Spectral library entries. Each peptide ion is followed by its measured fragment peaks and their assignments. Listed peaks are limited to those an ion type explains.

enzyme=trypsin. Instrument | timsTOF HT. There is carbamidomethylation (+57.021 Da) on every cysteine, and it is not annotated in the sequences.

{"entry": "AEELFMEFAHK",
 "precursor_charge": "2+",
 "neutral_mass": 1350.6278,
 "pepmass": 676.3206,
 "peaks": {"86.095": [11, "immonium L/I"], "201.088": [100, "b2"], "284.170": [40, "y2"], "302.135": [12, "a3"], "330.129": [92, "b3"], "355.208": [20, "y3"], "631.320": [6, "y5"], "762.357": [9, "y6"]}}
Conf.: 99%